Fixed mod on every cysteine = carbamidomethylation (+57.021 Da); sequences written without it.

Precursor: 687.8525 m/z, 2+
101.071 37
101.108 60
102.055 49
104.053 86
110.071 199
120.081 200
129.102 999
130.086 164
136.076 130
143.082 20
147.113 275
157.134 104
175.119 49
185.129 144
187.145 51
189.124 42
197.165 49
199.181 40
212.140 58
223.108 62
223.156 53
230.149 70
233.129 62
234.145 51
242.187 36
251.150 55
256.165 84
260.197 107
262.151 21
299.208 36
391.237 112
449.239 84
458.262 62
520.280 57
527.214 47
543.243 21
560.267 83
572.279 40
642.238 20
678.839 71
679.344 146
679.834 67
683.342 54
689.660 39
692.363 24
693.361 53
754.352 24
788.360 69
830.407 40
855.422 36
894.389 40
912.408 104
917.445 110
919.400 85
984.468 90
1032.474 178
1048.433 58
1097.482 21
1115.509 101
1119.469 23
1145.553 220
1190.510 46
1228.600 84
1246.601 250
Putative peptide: KTLDSFYEMLK
Confidence: 99%
Calculated mass: 1373.6901 Da; Explained intensity: 66%; Taxon: Homo sapiens; Observed mass: 1373.690 Da
Peak annotations: y1-H2O at 129.102, y1 at 147.113, y10 at 1246.601, y9 at 1145.553, F immonium at 120.081, y8 at 1032.474, y1-NH3 at 130.086, precursor-NH3²⁺ at 679.344, Y immonium at 136.076, y3 at 391.237, y7 at 917.445, y2 at 260.197, b9 at 1115.509, b8 at 984.468, M immonium at 104.053, b10 at 1228.600, precursor-H2O²⁺ at 678.839, b2 at 230.149, b4 at 458.262, a1 at 101.108, b2-H2O at 212.140, y4 at 520.280, y5 at 683.342, E immonium at 102.055, internal SFYE at 527.214, y6 at 830.407, b7 at 855.422, y2-H2O at 242.187, b6 at 692.363

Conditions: organism=Homo sapiens. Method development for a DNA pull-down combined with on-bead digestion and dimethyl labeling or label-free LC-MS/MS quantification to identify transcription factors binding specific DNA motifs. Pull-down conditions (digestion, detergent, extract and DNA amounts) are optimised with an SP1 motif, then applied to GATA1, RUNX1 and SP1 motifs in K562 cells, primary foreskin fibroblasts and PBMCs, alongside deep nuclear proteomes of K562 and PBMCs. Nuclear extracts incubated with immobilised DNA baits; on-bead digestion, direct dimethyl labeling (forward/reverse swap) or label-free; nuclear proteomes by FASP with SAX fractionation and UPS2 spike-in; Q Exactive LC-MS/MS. Conditions of this sample: material: peripheral blood mononuclear cell nuclear extract; treatment: none (nuclear proteome); extract: nuclear extract, FASP digest; method: label-free, SAX fractionation; fraction: SAX pH 4. Enzyme: trypsin. Fragmented using HCD.